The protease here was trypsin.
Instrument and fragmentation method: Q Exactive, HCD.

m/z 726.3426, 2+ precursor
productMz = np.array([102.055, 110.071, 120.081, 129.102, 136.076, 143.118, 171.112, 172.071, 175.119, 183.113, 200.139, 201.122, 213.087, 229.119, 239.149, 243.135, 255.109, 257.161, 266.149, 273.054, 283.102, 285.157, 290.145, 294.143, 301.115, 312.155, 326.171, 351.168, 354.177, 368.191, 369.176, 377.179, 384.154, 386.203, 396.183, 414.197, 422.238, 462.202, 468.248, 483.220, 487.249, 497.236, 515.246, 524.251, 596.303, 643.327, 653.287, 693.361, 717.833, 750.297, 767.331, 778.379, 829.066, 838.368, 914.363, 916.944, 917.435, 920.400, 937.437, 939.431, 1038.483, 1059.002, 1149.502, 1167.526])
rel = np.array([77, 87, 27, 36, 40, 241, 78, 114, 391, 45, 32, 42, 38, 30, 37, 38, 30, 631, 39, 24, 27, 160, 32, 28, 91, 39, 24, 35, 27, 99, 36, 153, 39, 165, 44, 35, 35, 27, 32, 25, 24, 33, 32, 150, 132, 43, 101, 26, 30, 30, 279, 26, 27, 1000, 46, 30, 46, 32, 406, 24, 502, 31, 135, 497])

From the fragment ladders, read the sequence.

The neutral mass of the precursor (m/z 726.3426, 2+) is 1450.671 Da.

y series (read from the C-terminus; start 19.018, water plus a proton):
y1 175.119: +156.101 = R
y2 290.145: +115.026 = D
y3 377.179: +87.034 = S
y4 524.251: +147.072 = F
y5 653.287: +129.036 = E
y6 767.331: +114.044 = N
y7 838.368: +71.037 = A
y8 937.437: +99.069 = V
y9 1038.483: +101.046 = T
y10 1167.526: +129.043 = E
Taking the last y ion from MH+ leaves 284.15 = a mass that would fit Q + R

b-ion ladder, read starting at the N-terminus, from a single proton (1.007):
b 172.071: +171.064 = a mass that would fit G + N
b 285.157: +113.086 = L/I
b 414.197: +129.040 = E
b 515.246: +101.049 = T

That gives <gap 171.064>LETVANEFSDR; these steps do not settle the rest. L = Leu or Ile.

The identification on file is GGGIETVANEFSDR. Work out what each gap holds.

171.064 Da is GGG, whose residues add up to 171.064.
The peptide's calculated mass is 1450.669 Da.

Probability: 0.99
Ion assignments: y1 = 175.119; y2 = 290.145; y3 = 377.179; y4 = 524.251; y5 = 653.287; y6 = 767.331; y7 = 838.368; y8 = 937.437; y9 = 1038.483; y10 = 1167.526; b3 = 172.071; b4 = 285.157; b5 = 414.197; b6 = 515.246; b5-H2O = 396.183; b6-H2O = 497.236; b7-H2O = 596.303; a4 = 257.161; a5 = 386.203; a6 = 487.249; prec-NH3^2 = 717.833; int. GI-CO = 143.118; int. GI = 171.112; int. TV-H2O = 183.113; int. TV = 201.122; int. IE = 243.135; int. ANEF = 462.202; E immonium = 102.055; F immonium = 120.081